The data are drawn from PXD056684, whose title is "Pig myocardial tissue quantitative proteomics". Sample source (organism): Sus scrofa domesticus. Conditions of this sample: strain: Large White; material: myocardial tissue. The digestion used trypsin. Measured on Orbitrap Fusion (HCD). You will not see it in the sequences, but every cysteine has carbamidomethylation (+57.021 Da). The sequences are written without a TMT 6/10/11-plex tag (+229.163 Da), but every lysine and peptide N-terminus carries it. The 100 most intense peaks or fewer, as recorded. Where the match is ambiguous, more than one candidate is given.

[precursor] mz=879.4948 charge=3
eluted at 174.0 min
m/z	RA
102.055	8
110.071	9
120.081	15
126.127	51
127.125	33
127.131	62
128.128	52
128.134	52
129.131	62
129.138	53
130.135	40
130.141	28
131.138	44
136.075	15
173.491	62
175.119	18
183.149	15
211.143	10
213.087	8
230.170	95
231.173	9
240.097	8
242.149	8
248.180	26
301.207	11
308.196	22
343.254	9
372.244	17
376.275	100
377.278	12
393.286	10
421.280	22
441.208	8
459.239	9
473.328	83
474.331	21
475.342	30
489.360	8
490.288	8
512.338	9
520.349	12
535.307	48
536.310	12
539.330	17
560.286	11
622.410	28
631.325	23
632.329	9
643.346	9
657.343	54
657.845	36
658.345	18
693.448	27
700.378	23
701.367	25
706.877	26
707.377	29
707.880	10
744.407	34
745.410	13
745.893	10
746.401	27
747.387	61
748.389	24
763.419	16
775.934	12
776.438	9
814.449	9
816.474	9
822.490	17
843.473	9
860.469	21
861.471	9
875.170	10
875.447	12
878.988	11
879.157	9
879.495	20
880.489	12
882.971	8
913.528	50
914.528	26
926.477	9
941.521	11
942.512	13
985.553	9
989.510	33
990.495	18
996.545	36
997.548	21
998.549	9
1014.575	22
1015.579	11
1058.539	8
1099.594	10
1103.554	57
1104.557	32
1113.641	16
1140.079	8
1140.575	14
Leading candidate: AAYPDLENPPLIVTPSQQPK (very high, 99%)
Chemical formula: C115[13C]8H196N26[15N]2O35 | Theoretical neutral mass: 2635.4627 Da | Matched intensity: 58% | Order taken from the database: P4-D5, P9-I12, S16-Q18
Ions assigned: [(102.06, "imm. E"), (126.13, "reporter"), (127.13, "reporter"), (127.13, "reporter"), (128.13, "reporter"), (128.13, "reporter"), (129.13, "reporter"), (129.14, "reporter"), (130.14, "reporter"), (130.14, "reporter"), (131.14, "reporter"), (136.08, "imm. Y"), (230.17, "whole tag"), (231.17, "whole tag 13C"), (301.21, "b(1)"), (308.20, "internal PPL"), (372.24, "b(2)"), (376.28, "y(1)"), (377.28, "y(1) 13C"), (421.28, "internal PPLI"), (441.21, "internal PSQQ"), (473.33, "y(2)"), (474.33, "y(2) 13C"), (520.35, "internal PPLIV"), (535.31, "b(3)"), (536.31, "b(3) 13C"), (747.39, "b(5)"), (748.39, "b(5) 13C"), (816.47, "y(5)"), (860.47, "b(6)"), (861.47, "b(6) 13C"), (879.50, "prec+++"), (913.53, "y(6)"), (914.53, "y(6) 13C"), (989.51, "b(7)"), (1014.58, "y(7)"), (1015.58, "y(7) 13C"), (1103.55, "b(8)"), (1104.56, "b(8) 13C"), (1113.64, "y(8)")]